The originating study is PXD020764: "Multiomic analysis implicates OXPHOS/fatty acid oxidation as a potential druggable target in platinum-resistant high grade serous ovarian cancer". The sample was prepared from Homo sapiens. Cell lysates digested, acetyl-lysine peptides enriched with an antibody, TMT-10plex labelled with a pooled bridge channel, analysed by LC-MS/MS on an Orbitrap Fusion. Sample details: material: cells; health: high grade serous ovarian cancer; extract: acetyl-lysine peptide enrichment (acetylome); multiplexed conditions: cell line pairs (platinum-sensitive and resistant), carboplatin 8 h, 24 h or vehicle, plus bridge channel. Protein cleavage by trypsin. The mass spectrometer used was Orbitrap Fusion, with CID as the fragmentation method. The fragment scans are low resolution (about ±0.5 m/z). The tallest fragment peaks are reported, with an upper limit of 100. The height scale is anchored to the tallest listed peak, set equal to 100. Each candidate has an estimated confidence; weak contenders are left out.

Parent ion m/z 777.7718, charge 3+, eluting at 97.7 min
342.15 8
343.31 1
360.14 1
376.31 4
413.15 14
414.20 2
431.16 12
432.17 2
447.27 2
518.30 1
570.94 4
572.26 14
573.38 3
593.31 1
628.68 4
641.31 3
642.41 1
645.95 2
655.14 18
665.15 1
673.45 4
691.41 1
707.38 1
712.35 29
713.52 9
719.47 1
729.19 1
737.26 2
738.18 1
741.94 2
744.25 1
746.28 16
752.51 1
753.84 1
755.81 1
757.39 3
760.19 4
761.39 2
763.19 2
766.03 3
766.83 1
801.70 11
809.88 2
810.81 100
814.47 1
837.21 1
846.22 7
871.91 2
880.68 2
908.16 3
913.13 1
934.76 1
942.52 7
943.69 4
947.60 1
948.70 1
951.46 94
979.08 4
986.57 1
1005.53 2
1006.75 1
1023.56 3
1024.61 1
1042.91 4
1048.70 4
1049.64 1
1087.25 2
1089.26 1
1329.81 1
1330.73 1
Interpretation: [Acetyl]-SETAPLAPTIPAPAEK[Acetyl]TPVK[TMT6plex] (0.99)
Modified residues: acetylation on the N-terminus, acetylation on K16 and a TMT 6/10/11-plex tag on K20 | Formula: C103[13C]4H176N23[15N]O33 | Error: -0.0 ppm | Explained intensity: 77% | Protein match: Histone H1.3 (H1-3, P16402) | Organism: Homo sapiens | Observed mass: 2330.294 Da
Assigned peaks: y13²⁺ = 810.81 | y16²⁺ = 951.46 | b7 = 712.35 | y10²⁺ = 655.14 | b4-H2O = 413.15 | y3 = 572.26 | b4 = 431.16 | y13-H2O²⁺ = 801.70 | b7 13C = 713.52 | b3-H2O = 342.15 | y14²⁺ = 846.22 | y8²⁺ = 570.94 | y1 = 376.31 | y4 = 673.45 | b6 = 641.31 | y3 13C = 573.38 | b10 = 1023.56 | b4 13C = 432.17 | b10-H2O = 1005.53 | b4-H2O 13C = 414.20 | b6 13C = 642.41 | b10 13C = 1024.61